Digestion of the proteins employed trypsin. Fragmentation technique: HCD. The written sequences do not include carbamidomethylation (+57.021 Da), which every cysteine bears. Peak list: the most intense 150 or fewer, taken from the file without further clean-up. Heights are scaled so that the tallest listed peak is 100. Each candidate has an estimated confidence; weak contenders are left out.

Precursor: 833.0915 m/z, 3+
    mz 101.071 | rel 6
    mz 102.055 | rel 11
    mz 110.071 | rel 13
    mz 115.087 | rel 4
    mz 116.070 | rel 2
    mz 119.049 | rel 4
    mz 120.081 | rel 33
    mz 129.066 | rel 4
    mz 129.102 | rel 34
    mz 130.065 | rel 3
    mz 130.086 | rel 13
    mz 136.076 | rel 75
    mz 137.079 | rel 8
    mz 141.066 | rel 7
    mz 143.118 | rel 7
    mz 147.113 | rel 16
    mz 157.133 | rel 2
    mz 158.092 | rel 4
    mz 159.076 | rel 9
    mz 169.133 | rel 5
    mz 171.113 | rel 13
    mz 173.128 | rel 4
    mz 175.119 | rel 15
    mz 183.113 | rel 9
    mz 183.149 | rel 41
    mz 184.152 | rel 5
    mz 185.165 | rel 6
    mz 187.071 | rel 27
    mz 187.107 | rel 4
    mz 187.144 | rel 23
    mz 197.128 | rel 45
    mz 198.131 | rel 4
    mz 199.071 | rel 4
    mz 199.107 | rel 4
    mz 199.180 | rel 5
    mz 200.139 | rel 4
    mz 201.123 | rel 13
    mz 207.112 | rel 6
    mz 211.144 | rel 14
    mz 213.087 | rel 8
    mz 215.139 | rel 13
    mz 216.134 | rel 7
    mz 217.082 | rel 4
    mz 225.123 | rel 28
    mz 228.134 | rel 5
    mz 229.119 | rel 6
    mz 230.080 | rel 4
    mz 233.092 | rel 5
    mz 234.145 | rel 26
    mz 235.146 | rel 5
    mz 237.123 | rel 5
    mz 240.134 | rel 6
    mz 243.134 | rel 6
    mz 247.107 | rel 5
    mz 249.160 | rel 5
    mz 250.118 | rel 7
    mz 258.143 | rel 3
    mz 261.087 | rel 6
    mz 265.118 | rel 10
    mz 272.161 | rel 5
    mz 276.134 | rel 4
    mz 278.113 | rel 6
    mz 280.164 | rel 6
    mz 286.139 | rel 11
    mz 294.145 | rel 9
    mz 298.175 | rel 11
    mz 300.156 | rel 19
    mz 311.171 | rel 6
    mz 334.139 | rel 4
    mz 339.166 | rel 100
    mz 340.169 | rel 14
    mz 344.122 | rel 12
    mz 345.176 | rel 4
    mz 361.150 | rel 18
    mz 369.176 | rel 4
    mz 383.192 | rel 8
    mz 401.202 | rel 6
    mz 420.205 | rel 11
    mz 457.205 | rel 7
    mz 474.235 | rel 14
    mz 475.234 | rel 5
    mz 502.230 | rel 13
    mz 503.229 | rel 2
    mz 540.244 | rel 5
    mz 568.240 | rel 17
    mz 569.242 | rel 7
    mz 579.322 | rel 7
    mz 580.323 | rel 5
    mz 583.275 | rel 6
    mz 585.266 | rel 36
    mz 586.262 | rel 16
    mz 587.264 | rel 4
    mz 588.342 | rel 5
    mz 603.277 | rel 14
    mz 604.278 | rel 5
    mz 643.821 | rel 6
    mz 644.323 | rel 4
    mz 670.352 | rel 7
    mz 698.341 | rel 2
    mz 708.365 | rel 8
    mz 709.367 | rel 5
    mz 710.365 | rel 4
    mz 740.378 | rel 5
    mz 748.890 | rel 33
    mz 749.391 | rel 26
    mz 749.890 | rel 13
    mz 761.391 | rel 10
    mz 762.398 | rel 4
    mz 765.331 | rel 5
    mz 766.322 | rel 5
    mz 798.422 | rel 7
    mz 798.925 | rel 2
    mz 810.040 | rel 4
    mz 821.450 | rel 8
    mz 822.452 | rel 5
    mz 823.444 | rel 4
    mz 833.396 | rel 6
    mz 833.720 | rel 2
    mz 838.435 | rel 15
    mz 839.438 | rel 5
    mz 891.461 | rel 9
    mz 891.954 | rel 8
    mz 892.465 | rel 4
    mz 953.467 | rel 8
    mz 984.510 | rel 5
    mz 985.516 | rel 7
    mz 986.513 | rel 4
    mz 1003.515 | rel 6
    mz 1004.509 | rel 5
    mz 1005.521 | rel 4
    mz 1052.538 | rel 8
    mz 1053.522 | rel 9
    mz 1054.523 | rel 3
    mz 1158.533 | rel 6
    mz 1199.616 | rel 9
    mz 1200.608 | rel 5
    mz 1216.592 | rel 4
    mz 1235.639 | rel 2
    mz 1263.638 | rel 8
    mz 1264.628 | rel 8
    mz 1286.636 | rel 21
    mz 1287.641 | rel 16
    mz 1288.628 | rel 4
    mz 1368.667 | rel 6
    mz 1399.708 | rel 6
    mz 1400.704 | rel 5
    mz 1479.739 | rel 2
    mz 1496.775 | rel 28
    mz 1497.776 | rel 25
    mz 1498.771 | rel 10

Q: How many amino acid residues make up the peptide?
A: 22 amino acid residues.

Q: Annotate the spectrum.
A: 101.071 is immonium Q, 102.055 is immonium E, 120.081 is immonium F, 129.102 is y1-H2O+, 130.086 is y1-NH3+, 136.076 is immonium Y, 137.079 is immonium Y M+1, 143.118 is internal IG-CO, 147.113 is y1+, 159.076 is internal GE-CO, 171.113 is internal IG, 173.128 is internal IS-CO, 183.113 is internal IS-H2O, 183.149 is internal PI-CO, 184.152 is internal PI-CO M+1, 187.071 is internal GE, 187.144 is internal TI-CO, 197.128 is a2+, 198.131 is a2+ M+1, 199.071 is internal ES-H2O, 200.139 is internal LN-CO, 201.123 is internal IS, 207.112 is b2-H2O+, 211.144 is internal PI, 215.139 is internal TI, 216.134 is y2-H2O+, 217.082 is internal ES, 225.123 is b2+, 228.134 is internal LN, 229.119 is internal EV, 234.145 is y2+, 235.146 is y2+ M+1, 237.123 is internal YT-CO, 247.107 is internal YT-H2O, 250.118 is internal NY-CO, 265.118 is internal YT, 272.161 is internal TIG, 278.113 is internal NY, 280.164 is internal PIS-H2O, 286.139 is internal GEV, 298.175 is internal PIS, 300.156 is internal IGE, 311.171 is a3+, 339.166 is b3+, 340.169 is b3+ M+1, 345.176 is y3-H2O+, 383.192 is internal GEVP, 401.202 is internal TIGE, 420.205 is y4+, 474.235 is a4+, 502.230 is b4+, 503.229 is b4+ M+1, 583.275 is y5+, 585.266 is b5-H2O+, 603.277 is b5+, 604.278 is b5+ M+1, 643.821 is y11++, 644.323 is y11++ M+1, 740.378 is y13-NH3++, 748.890 is y13++, 749.391 is y13++ M+1, 749.890 is y13++ M+2, 798.422 is y14++, 798.925 is y14++ M+1, 838.435 is y7+, 839.438 is y7+ M+1, 891.461 is y16++, 953.467 is y8+, 1052.538 is y9+, 1199.616 is y10+, 1286.636 is y11+, 1287.641 is y11+ M+1, 1399.708 is y12+, 1400.704 is y12+ M+1, 1479.739 is y13-NH3+, 1496.775 is y13+, 1497.776 is y13+ M+1, 1498.771 is y13+ M+2

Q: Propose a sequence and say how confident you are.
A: (pyro)-QLNYTIGEVPISFVDRVYGESK
Confidence in the match: 0.99

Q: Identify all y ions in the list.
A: y1, y2, y4, y5, y7, y8, y9, y10, y11, y12, y13, y14 and y16.

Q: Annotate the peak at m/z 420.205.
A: m/z 420.205, ion y4+, the last 4 residues (GESK), charge 1+.